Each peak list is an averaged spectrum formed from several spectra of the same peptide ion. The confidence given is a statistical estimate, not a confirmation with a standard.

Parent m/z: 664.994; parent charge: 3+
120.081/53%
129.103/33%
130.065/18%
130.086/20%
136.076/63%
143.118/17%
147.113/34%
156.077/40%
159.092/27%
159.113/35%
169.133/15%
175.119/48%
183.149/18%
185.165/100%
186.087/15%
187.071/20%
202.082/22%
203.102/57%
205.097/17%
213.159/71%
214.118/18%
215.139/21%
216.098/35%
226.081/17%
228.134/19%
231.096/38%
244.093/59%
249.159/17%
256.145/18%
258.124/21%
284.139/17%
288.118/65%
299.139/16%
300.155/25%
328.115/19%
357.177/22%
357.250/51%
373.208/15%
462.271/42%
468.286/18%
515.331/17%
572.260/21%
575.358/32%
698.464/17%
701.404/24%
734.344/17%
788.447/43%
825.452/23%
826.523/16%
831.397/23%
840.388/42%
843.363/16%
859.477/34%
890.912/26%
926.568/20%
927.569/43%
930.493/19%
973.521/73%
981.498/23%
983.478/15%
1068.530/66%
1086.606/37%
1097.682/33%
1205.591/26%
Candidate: VLTPDDFHSENYISLSR
Match confidence: 99%
Mods: none
Molecular formula: C88H133N23O30
Order taken from the database: V1-L2, P4-D5, D6-F7, E10-Y12, S14-S16
Fragment ions: 120.081 Imm-F | 136.076 Imm-Y | 175.119 y1 | 185.165 a2 | 213.159 b2 | 328.115 internal-PDD | 462.271 y4 | 575.358 y5 | 734.344 y12 2+ | 840.388 y14 2+ | 890.912 y15 2+ | 981.498 y8 | 1068.530 y9 | 1205.591 y10

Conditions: organism=Escherichia coli. The peptide ions were fragmented by HCD.